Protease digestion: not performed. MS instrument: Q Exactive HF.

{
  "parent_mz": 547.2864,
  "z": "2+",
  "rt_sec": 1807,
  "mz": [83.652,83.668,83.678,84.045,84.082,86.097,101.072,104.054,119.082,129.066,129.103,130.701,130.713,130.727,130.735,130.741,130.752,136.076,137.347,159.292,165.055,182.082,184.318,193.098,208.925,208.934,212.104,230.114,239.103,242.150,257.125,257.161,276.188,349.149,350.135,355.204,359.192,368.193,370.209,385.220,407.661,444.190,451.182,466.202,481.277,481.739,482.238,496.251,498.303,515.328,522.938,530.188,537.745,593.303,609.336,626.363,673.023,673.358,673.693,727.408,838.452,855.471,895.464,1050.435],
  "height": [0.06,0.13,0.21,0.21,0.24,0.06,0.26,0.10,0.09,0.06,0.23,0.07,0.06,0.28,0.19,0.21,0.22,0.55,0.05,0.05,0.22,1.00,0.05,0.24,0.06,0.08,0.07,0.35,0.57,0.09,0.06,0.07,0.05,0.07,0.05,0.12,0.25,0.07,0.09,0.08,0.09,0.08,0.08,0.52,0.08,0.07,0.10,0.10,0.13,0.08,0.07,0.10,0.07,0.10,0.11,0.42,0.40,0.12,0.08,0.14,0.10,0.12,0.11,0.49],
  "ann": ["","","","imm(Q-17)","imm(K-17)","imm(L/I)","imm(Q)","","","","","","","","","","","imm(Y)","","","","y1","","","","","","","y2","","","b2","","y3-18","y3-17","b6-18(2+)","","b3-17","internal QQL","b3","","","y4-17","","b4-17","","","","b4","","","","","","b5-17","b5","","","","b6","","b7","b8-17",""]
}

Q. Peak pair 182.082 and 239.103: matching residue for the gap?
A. It works out to 57.021, which fits glycine (G) (residue mass 57.021).

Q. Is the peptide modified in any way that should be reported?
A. No reportable modification.

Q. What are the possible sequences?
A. KQQLQTQGY
Probability correct: 99%

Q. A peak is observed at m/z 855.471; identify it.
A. m/z 855.471 represents b7, namely the first 7 residues (KQQLQTQ), charge 1+.

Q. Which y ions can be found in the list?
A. y1 and y2.

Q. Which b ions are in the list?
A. b2, b3, b4, b5, b6 and b7.

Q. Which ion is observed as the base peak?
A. The m/z 182.082 peak is y1, meaning the last residue (Y), charge 1+.